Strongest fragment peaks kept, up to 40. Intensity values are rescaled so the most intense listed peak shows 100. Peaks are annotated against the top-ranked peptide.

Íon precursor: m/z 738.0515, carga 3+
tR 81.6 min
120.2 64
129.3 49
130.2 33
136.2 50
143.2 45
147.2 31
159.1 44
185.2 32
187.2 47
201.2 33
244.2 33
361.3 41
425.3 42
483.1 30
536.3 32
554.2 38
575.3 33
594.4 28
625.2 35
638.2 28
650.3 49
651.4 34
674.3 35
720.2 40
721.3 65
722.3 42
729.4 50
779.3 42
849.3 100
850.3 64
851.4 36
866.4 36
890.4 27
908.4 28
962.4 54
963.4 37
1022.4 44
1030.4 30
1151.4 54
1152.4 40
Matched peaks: 147.2 (y1+), 575.3 (y5+), 722.3 (y6+), 779.3 (y7+), 1022.4 (y9+), 1151.4 (y10+), 536.3 (b4+), 650.3 (b5+), 721.3 (b6+), 361.3 (b6++), 849.3 (b7+), 425.3 (b7++), 962.4 (b8+), 890.4 (y8-NH3+), 850.3 (b7+ iso1), 963.4 (b8+ iso1), 1152.4 (y10+ iso1)
Candidates: {"LH(+57.02)DINAQLVEDQGFLDSLK": 0.35, "(+57.02)-LHDINAQLVEDQGFLDSLK": 0.35, "LHD(+57.02)INAQLVEDQGFLDSLK": 0.05}
Measured neutral mass: 2211.133 Da

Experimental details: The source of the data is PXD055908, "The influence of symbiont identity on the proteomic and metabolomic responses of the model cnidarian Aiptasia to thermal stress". The sample derives from Exaiptasia diaphana. The sample: material: host tissue fraction (symbionts removed). The sample was digested using trypsin. MS/MS on Orbitrap Fusion Lumos, fragmentation by HCD. Low-resolution MS/MS; allow 0.5 m/z on fragment masses.